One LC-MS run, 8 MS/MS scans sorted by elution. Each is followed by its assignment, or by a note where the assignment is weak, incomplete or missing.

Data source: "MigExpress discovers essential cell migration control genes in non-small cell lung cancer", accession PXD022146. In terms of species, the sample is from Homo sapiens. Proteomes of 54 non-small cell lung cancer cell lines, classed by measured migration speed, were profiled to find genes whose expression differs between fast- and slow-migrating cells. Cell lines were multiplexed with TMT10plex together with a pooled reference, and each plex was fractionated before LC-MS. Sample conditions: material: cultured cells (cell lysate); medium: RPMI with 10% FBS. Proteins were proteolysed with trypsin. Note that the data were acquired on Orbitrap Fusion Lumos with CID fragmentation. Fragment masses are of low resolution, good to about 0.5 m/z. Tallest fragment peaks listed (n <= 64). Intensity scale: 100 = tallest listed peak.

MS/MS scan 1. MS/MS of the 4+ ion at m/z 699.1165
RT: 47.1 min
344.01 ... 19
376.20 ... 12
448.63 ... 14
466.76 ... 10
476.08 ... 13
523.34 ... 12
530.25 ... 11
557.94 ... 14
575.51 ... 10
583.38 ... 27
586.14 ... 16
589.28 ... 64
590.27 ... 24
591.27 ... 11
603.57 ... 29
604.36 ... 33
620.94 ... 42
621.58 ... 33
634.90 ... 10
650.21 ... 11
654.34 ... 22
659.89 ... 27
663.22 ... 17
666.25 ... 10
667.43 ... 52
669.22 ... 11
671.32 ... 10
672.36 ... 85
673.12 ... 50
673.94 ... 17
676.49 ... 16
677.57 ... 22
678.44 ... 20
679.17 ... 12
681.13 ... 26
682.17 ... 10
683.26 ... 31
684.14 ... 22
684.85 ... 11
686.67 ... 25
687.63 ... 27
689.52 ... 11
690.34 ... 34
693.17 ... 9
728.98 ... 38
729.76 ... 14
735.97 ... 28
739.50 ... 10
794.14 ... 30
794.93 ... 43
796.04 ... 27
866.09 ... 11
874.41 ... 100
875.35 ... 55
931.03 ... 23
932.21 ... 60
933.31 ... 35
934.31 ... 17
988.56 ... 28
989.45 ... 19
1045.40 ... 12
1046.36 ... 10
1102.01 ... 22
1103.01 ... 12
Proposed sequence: [TMT6plex]-VFLPMDIC[Carbamidomethyl]MLHGVSQEDFLRR selected as M+1
P(correct): 98%
Intensity explained: 34% | Neutral mass: 2792.437 Da (M+1 peak)
Assigned peaks: y11^2 (672.36); y12^2 (728.98); y14^2 (874.41); y15^2 (931.03); y15^3 (620.94); y16^2 (988.56); b2 (476.08); b3 (589.28); b6 (932.21); b11^2 or y13^2 (794.14); b3 iso1 (590.27); b6 iso1 (933.31)

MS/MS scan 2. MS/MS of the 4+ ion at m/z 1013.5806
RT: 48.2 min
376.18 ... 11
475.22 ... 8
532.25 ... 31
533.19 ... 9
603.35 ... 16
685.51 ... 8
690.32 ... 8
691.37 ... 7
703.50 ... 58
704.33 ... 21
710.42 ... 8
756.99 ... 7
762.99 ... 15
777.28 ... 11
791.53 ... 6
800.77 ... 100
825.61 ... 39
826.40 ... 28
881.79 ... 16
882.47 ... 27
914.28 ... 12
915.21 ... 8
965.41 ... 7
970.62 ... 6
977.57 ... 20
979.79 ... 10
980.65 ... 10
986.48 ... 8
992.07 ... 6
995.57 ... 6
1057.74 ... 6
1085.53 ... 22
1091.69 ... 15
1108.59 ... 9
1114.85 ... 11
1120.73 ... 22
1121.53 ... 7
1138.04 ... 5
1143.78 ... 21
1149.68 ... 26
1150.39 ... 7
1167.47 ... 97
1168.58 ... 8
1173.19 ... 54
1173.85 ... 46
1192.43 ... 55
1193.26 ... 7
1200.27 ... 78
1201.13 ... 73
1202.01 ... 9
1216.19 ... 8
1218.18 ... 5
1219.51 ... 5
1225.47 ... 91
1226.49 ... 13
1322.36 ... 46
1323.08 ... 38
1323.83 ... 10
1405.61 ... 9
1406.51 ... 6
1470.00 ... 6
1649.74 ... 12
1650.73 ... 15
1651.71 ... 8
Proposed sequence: [TMT6plex]-DLLHSGPGK[TMT6plex]LPQTPLDTGIPFPPVFSTSSAGVK[TMT6plex] selected as M+3
P(correct): 99%
Intensity explained: 62% | Neutral mass: 4050.293 Da (M+3 peak)
Assigned peaks: y1 (376.18); y3 (532.25); y4 (603.35); y8 (965.41); y12 (1405.61); y12^2 (703.50); y14 (1649.74); y14^2 (825.61); y21^2 (1173.85); b16^3 (710.42); b18^2 (1143.78); b18^3 (762.99); b19^2 (1200.27); b19^3 (800.77); b21^2 (1322.36); b22^3 (914.28); b24^3 (979.79); b26^3 (1057.74); b27^3 (1091.69); b28^3 (1120.73); b29^3 (1149.68); b30^3 (1173.19); b31^3 (1192.43); b32^3 (1225.47); y5 or b4-H2O (690.32); y6 or y13^2 (777.28); y28^3 or b27-H2O^3 (1085.53); y3 iso1 (533.19); y12 iso1 (1406.51); y14 iso1 (1650.73)

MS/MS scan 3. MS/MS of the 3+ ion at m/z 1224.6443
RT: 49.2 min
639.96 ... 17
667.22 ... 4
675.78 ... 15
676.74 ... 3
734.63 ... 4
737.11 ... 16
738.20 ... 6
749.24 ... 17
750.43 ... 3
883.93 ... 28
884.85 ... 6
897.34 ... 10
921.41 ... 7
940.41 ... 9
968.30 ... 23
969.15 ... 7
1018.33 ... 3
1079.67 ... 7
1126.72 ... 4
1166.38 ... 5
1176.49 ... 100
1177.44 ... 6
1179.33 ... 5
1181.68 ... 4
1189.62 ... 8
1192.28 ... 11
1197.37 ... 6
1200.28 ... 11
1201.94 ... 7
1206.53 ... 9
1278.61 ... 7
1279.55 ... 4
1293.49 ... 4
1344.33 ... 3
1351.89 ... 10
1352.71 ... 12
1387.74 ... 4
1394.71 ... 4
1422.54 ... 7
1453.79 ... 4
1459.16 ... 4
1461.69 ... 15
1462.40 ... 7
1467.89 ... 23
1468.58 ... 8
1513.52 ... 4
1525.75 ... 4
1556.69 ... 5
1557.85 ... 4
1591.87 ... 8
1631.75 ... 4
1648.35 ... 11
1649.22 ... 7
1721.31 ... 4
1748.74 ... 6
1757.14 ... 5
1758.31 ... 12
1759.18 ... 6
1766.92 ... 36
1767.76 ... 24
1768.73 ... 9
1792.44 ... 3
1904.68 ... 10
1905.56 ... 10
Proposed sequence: [TMT6plex]-YQTDC[Carbamidomethyl]APNNGYFMIPLYDK[TMT6plex]GDFILK[TMT6plex] selected as M+1
P(correct): 99%
Intensity explained: 55% | Neutral mass: 3670.911 Da (M+1 peak)
Assigned peaks: y4 (749.24); y6 (921.41); y7 (1278.61); y7^2 (639.96); y9 (1556.69); y11 (1766.92); y11^2 (883.93); y12^2 (940.41); y14^2 (1079.67); y16^2 (1189.62); y19^2 (1352.71); y20^2 (1387.74); y21^2 (1467.89); b4 (737.11); b5 (897.34); b6 (968.30); b8 (1179.33); b9 (1293.49); b10^2 (675.78); b11 (1513.52); b14 (1904.68); b21^2 (1461.69); b23^2 (1591.87); b24^2 (1648.35); b4 iso1 (738.20); y4 iso1 (750.43); b6 iso1 (969.15); y7 iso1 (1279.55); y9 iso1 (1557.85); y11 iso1 (1767.76); b14 iso1 (1905.56)

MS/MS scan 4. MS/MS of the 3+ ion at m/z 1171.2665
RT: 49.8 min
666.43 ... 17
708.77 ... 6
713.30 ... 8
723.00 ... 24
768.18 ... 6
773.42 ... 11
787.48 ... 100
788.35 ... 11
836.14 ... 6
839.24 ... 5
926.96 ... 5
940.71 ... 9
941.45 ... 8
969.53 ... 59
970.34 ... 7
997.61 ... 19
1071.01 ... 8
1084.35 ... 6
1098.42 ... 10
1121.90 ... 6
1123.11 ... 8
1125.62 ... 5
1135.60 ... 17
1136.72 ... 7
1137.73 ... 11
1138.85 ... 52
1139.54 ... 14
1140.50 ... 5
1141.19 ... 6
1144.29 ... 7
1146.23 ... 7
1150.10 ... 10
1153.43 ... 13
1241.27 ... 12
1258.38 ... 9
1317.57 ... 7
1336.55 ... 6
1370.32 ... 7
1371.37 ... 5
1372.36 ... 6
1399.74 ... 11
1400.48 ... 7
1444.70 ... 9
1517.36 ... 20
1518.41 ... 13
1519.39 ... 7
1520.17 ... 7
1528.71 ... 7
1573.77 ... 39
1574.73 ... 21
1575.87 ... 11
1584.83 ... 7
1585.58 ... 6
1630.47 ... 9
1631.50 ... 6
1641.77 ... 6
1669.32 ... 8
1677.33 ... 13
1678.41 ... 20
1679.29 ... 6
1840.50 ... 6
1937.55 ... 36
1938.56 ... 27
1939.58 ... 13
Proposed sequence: [TMT6plex]-LLQEFNK[TMT6plex]IEPPLIFEC[Carbamidomethyl]NQAC[Carbamidomethyl]SC[Carbamidomethyl]WR selected as M+1
P(correct): 99%
Intensity explained: 59% | Neutral mass: 3510.778 Da (M+1 peak)
Assigned peaks: y5 (768.18); y6 (839.24); y9 (1241.27); y10 (1370.32); y11 (1517.36); y12 (1630.47); y14 (1840.50); y15 (1937.55); y15^2 (969.53); y20^2 (1399.74); y23^2 (1584.83); b4 (713.30); b7^2 (666.43); b8 (1444.70); b8^2 (723.00); b9 (1573.77); b9^2 (787.48); b12^2 (940.71); b13^2 (997.61); b14^2 (1071.01); b15^2 (1135.60); b18^2 (1336.55); b19^2 (1372.36); y10 iso1 (1371.37); y11 iso1 (1518.41); b9 iso1 (1574.73); y12 iso1 (1631.50); y15 iso1 (1938.56)

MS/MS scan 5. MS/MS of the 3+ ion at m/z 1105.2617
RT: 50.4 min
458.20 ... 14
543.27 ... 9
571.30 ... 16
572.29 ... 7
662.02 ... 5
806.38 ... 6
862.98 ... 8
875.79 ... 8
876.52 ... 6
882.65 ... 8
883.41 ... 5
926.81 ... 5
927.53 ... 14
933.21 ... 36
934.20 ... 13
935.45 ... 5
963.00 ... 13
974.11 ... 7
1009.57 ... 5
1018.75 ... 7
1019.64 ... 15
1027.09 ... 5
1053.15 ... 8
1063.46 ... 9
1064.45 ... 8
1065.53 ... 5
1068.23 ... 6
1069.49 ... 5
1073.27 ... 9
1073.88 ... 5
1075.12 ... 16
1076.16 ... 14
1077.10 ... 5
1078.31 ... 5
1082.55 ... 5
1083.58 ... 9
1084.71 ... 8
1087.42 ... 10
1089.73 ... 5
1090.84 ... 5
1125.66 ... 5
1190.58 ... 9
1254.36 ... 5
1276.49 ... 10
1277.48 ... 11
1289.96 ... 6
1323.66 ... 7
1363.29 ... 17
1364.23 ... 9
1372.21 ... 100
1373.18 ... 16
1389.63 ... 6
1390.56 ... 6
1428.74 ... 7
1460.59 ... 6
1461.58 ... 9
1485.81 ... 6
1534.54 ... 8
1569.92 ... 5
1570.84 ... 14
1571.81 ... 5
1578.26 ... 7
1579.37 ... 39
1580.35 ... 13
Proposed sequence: [TMT6plex]-NNIPYFETSAK[TMT6plex]EAINVEQAFQTIAR selected as M+1
P(correct): 50%
Not ruled out: [TMT6plex]-NN[Deamidated]IPYFETSAK[TMT6plex]EAINVEQAFQTIAR [30%]; [TMT6plex]-N[Deamidated]NIPYFETSAK[TMT6plex]EAINVEQAFQTIAR [15%]
A deamidated peptide is hard to tell from a heavier isotope of the unmodified one.
Neutral mass: 3312.763 Da (M+1 peak)
Assigned peaks, assuming the first: y7 (806.38); y9 (1063.46); y11 (1276.49); y12 (1389.63); y13 (1460.59); y15^2 (974.11); y16^2 (1009.57); y17^2 (1053.15); y21^2 (1323.66); y21^3 (882.65); y22^2 (1372.21); b2 (458.20); b3 (571.30); b13^2 (963.00); b16^2 (1125.66); b18^2 (1254.36); b20^2 (1363.29); b23^2 (1534.54); b24^2 (1569.92); b9-H2O (1277.48); a3 (543.27); b17^2 or b8-H2O (1190.58); b3 iso1 (572.29); y12 iso1 (1390.56)

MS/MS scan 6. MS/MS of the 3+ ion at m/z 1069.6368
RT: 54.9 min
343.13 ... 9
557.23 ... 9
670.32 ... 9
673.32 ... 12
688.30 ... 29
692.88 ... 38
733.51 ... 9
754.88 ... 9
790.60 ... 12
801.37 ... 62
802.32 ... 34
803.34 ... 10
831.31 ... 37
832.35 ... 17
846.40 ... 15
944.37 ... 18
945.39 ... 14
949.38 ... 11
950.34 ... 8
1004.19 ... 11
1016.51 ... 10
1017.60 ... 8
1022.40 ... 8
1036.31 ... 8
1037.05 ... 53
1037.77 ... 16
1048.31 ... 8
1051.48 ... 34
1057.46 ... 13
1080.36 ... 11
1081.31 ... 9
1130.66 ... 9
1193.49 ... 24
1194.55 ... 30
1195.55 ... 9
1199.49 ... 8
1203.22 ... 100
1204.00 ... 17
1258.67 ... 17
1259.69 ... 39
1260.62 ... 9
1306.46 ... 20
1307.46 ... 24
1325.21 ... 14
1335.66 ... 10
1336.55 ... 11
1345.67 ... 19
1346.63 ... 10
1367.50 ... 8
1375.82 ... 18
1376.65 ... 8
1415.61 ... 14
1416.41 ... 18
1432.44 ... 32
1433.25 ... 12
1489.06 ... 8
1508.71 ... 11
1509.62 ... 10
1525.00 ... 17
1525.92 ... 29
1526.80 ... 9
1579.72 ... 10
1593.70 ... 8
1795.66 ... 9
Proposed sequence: [TMT6plex]-IITMLPTSINAIEAYSGANGILK[TMT6plex]K[TMT6plex] selected as M+1
P(correct): 99%
Intensity explained: 55% | Neutral mass: 3205.889 Da (M+1 peak)
Assigned peaks: y2 (733.51); y3 (846.40); y5 (1016.51); y6 (1130.66); y8 (1258.67); y9 (1345.67); y9^2 (673.32); y10 (1508.71); y10^2 (754.88); y11 (1579.72); y11^2 (790.60); y15^2 (1004.19); y19^2 (1203.22); y20^2 (1259.69); y21^2 (1325.21); y22^2 (1375.82); y23^2 (1432.44); b1 (343.13); b3 (557.23); b4 (688.30); b5 (801.37); b9 (1199.49); b11^2 (692.88); b23^2 (1415.61); y16-H2O^2 (1051.48); b4-H2O (670.32); b5 iso1 (802.32); y5 iso1 (1017.60); y9 iso1 (1346.63); y10 iso1 (1509.62)

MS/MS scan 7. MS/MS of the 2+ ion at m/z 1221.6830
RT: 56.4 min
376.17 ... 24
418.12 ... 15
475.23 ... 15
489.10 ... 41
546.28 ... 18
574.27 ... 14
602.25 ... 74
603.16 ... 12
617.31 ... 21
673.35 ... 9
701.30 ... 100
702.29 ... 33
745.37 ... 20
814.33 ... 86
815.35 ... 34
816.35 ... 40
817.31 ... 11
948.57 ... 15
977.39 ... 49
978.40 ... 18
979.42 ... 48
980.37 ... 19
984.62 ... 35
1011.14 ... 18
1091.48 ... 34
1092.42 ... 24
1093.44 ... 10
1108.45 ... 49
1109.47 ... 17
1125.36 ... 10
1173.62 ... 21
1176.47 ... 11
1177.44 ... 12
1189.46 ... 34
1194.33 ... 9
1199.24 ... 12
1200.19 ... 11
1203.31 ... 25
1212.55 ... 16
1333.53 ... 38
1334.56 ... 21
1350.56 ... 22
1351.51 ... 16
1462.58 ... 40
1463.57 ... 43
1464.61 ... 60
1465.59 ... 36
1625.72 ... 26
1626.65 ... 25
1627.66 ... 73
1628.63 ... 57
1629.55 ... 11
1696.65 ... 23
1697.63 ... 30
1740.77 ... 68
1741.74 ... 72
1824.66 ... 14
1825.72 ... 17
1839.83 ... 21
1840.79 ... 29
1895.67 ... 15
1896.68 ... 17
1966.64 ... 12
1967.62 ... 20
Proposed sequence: [TMT6plex]-GMALVLYNEIEYAQAAVK[TMT6plex] selected as M+1
P(correct): 90%
Not ruled out: [TMT6plex]-GMALVLYN[Deamidated]EIEYAQAAVK[TMT6plex] [5%]
A deamidated peptide is hard to tell from a heavier isotope of the unmodified one.
Intensity explained: 83% | Neutral mass: 2441.351 Da (M+1 peak)
Assigned peaks, assuming the first: y1 (376.17); y2 (475.23); y3 (546.28); y4 (617.31); y5 (745.37); y6 (816.35); y7 (979.42); y8 (1108.45); y10 (1350.56); y11 (1464.61); y12 (1627.66); y13 (1740.77); y14 (1839.83); b2 (418.12); b3 (489.10); b4 (602.25); b5 (701.30); b6 (814.33); b7 (977.39); b8 (1091.48); b10 (1333.53); b11 (1462.58); b12 (1625.72); b13 (1696.65); b14 (1824.66); b15 (1895.67); a4 (574.27); a5 (673.35); b4 iso1 (603.16); b5 iso1 (702.29); b6 iso1 (815.35); y6 iso1 (817.31); b7 iso1 (978.40); y7 iso1 (980.37); b8 iso1 (1092.42); y8 iso1 (1109.47); b10 iso1 (1334.56); y10 iso1 (1351.51); b11 iso1 (1463.57); y11 iso1 (1465.59); b12 iso1 (1626.65); y12 iso1 (1628.63); y13 iso1 (1741.74); b14 iso1 (1825.72); y14 iso1 (1840.79); b15 iso1 (1896.68)

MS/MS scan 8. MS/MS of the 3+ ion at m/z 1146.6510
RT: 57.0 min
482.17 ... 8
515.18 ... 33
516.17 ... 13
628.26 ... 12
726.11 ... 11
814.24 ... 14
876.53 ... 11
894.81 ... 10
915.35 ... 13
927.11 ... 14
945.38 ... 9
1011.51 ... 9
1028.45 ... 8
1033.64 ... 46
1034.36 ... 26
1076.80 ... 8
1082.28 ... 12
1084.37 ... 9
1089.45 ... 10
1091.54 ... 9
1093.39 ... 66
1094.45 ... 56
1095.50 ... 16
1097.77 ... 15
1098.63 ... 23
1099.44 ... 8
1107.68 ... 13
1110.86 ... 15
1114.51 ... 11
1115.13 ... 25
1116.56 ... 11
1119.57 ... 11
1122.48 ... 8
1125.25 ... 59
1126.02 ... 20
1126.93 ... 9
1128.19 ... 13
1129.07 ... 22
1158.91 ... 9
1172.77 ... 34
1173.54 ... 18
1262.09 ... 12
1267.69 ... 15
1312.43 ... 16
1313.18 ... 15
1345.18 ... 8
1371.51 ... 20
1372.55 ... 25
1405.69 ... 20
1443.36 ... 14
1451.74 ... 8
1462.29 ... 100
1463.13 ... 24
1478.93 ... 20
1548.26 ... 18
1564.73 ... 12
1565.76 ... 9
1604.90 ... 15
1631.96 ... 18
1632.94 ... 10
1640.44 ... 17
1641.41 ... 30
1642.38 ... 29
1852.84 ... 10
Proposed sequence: [TMT6plex]-LGDLWTLDIDTLTWN[Deamidated]K[TMT6plex]PSLSGVAPLPR
P(correct): 60%
Neutral mass: 3436.931 Da
Assigned peaks: y4 (482.17); y11 (1093.39); y14^2 (876.53); y15 (1852.84); y15^2 (927.11); y17^2 (1033.64); y18^2 (1091.54); y21^2 (1262.09); y23^2 (1405.69); y24^2 (1462.29); y26^2 (1548.26); b3 (515.18); b4 (628.26); b5 (814.24); b6 (915.35); b7 (1028.45); b10 (1371.51); b16^2 (1172.77); b22^2 (1443.36); b23^2 (1478.93); y22^2 or b19-H2O^2 (1312.43); b3 iso1 (516.17); y11 iso1 (1094.45)